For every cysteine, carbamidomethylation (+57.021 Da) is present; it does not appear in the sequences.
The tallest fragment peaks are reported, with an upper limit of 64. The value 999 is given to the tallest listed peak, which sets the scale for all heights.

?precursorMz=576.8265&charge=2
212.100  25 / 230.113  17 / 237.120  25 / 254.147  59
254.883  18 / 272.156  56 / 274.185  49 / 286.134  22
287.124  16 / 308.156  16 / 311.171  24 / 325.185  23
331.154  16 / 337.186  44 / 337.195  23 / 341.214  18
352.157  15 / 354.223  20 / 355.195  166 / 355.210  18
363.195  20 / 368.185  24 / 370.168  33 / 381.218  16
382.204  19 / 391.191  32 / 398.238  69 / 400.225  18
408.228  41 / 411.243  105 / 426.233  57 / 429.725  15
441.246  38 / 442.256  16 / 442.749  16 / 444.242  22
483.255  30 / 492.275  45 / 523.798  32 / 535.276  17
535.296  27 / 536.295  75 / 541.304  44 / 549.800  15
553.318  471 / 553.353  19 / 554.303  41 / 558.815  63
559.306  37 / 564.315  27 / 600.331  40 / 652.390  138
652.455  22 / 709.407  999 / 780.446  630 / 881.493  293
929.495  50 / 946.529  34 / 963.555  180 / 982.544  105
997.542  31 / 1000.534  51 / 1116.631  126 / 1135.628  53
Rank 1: GLTTAGVAAHVR, 99%
Precursor mass error: -2.3 ppm | Share of listed intensity explained: 69% | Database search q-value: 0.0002 | Organism: Caulobacter vibrioides | Precursor neutral mass: 1151.638 Da | Peptide ends: one end was not made by the enzyme
Matched peaks: 212.100: TAG-18 internal, 230.113: TAG internal, 254.147: b3-18, 272.156: b3, 274.185: y2, 355.195: b4-18, 355.210: y7^2, 411.243: y3, 426.233: b5-18, 441.246: y9^2, 444.242: b5, 483.255: b6-18, 536.295: y5-17, 553.318: y5, 600.331: b7, 652.390: y6, 709.407: y7, 780.446: y8, 881.493: y9, 982.544: y10

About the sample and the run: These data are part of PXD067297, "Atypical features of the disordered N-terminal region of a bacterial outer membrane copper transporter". The sample was obtained from Caulobacter vibrioides NA1000. Sample details: strain: NA1000; medium: PYE. The protein sample was treated with trypsin for digestion. The mass spectrometer used for acquisition was timsTOF Pro.